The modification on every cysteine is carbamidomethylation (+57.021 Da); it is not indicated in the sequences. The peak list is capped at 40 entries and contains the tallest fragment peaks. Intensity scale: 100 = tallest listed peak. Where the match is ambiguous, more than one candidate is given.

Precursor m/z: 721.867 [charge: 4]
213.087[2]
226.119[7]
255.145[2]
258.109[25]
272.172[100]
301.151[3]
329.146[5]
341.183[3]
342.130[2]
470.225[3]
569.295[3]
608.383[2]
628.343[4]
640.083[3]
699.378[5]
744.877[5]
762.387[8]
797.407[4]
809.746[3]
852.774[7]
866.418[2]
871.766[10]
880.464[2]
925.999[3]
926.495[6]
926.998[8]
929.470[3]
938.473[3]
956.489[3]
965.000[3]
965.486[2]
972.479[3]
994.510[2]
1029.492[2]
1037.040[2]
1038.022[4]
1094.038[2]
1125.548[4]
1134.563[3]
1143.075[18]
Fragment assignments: y2 (272.17) | y5 (628.34) | y6 (699.38) | y15++ (880.46) | y17++ (994.51) | y22+++ (852.77) | y25+++ (938.47) | b3 (258.11) | b4 (329.15) | b11 (1125.55) | b18++ (972.48) | b19++ (1029.49) | b24+++ (871.77) | y2-NH3 (255.15) | y6-H2O++ (341.18) | a4 (301.15) | int. PD (213.09) | int. PDE (342.13) | int. PDEK (470.23) | int. PDEKV (569.30)
Potential peptides:
* ADAAPDEKVLDSGFREIENKAIQDPR | 90%
Modifications: none
Molecular formula: C123H198N36O44
Theoretical neutral mass: 2883.4363 Da
Intensity explained: 68%
Cleavages seen: 10 of 25
Protein match: Polymeric immunoglobulin receptor (PIGR, P01833)
Species: Homo sapiens
Observed mass: 2883.439 Da

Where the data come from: The material is from Homo sapiens. The study asks whether peptides from dietary cow's milk proteins pass into human breast milk. Breast milk from mothers drinking a cup of bovine milk daily was compared, in blinded assays, with milk from mothers on a strict dairy-free diet, using LC-MS/MS peptide identification alongside Western blot and ELISA. Conditions of this sample: material: breast milk. Proteins were cut into peptides with trypsin. MS/MS fragmentation: HCD.